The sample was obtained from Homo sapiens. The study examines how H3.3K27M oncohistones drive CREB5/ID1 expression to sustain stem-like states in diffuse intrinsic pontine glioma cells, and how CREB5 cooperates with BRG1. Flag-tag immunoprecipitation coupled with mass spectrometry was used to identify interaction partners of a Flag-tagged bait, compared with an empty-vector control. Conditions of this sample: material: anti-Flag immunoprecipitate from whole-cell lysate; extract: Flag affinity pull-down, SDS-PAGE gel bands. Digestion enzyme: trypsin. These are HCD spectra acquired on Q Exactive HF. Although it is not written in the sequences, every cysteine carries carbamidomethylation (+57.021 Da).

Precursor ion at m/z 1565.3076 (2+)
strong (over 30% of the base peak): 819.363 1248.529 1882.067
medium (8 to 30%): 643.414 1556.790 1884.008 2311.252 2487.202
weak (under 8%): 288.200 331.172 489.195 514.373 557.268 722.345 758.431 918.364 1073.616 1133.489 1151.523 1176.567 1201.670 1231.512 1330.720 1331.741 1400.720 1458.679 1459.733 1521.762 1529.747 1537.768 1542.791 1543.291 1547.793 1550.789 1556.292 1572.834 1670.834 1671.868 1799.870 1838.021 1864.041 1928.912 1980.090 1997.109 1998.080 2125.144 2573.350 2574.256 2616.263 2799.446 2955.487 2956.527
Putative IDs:
  SSRPEFDWQDPLVLEEQLTTDEILIR, probability 0.90
Elemental formula: C139H217N35O47; Monoisotopic mass: 3128.5666 Da; Error: +10.9 ppm; Explained intensity: 88%; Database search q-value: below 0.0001; Source protein: Glutaryl-CoA dehydrogenase, mitochondrial (GCDH, Q92947); Residues: 43-68; Measured neutral mass: 3128.601 Da
Peak annotations:
- 288.200: y2
- 514.373: y4
- 643.414: y5
- 758.431: y6
- 1073.616: y9
- 1201.670: y10
- 1330.720: y11
- 1572.834: y13
- 1882.067: y16
- 1997.109: y17
- 2125.144: y18
- 2311.252: y19
- 2573.350: y21
- 2799.446: y23
- 1521.762: y25^2+
- 331.172: b3
- 557.268: b5
- 819.363: b7
- 1133.489: b9
- 1248.529: b10
- 1458.679: b12
- 1670.834: b14
- 1799.870: b15
- 1928.912: b16
- 2487.202: b21
- 2955.487: b25
- 1864.041: y16-H2O
- 1980.090: y17-NH3
- 1231.512: b10-NH3
- 1556.292: parent-H2O^2+
- 1556.790: parent-NH3^2+
- 489.195: int. PEFD